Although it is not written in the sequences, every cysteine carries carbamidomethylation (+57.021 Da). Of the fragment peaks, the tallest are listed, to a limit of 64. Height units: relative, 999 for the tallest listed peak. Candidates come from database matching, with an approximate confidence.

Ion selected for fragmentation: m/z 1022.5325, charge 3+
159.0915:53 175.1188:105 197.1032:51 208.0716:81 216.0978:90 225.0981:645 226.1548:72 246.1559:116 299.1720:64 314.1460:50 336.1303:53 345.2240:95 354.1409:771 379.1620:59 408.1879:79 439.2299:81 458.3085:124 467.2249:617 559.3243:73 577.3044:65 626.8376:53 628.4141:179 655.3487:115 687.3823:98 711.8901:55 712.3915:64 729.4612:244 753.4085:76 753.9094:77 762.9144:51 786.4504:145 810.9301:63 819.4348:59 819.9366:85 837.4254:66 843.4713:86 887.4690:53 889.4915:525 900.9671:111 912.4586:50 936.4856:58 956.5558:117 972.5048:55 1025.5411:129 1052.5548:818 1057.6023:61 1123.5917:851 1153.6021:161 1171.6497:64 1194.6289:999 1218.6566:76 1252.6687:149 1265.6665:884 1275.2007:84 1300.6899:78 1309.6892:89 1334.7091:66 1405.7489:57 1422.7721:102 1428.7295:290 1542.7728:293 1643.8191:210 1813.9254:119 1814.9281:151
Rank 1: SHELPKYGIQVGLTNYAAAYCTGLLVAR (very strong)
Calculated monoisotopic mass: 3064.5804 Da
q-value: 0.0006
Order taken from the database: S1-H2, P5-G8, G23-L24
Ions assigned:
159.0915 53 unassigned
175.1188 105 y1
197.1032 51 a2
208.0716 81 unassigned
216.0978 90 TN internal
225.0981 645 b2
226.1548 72 PK internal
246.1559 116 y2
299.1720 64 GIQ internal
314.1460 50 unassigned
336.1303 53 b3-H2O
345.2240 95 y3
354.1409 771 b3
379.1620 59 TNY internal
408.1879 79 unassigned
439.2299 81 a4
458.3085 124 y4
467.2249 617 b4
559.3243 73 PKYGI internal
577.3044 65 b10^2
626.8376 53 b11^2
628.4141 179 y6
655.3487 115 b12^2
687.3823 98 PKYGIQ internal
711.8901 55 b13^2
712.3915 64 b13^2 M+1
729.4612 244 y7
753.4085 76 b14-H2O^2
753.9094 77 b14-H2O^2 M+1
762.9144 51 unassigned
786.4504 145 unassigned
810.9301 63 b15-NH3^2
819.4348 59 b15^2
819.9366 85 b15^2 M+1
837.4254 66 b7-H2O
843.4713 86 unassigned
887.4690 53 unassigned
889.4915 525 y8
900.9671 111 b16^2
912.4586 50 b8
936.4856 58 b17^2
956.5558 117 unassigned
972.5048 55 unassigned
1025.5411 129 b9
1052.5548 818 y9
1057.6023 61 unassigned
1123.5917 851 y10
1153.6021 161 b10
1171.6497 64 unassigned
1194.6289 999 y11
1218.6566 76 unassigned
1252.6687 149 b11
1265.6665 884 y12
1275.2007 84 unassigned
1300.6899 78 unassigned
1309.6892 89 b12
1334.7091 66 unassigned
1405.7489 57 b13-NH3
1422.7721 102 b13
1428.7295 290 y13
1542.7728 293 y14
1643.8191 210 y15
1813.9254 119 y17
1814.9281 151 y17 M+1

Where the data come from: In terms of species, the sample is from Drosophila melanogaster. Recorded for this sample: material: ovary; genotype: transgenic Zucchini-TurboID; treatment: bait: Zucchini-TurboID; extract: streptavidin-enriched biotinylated peptides. Cleaved with trypsin. Data were collected with HCD fragmentation on Orbitrap Eclipse.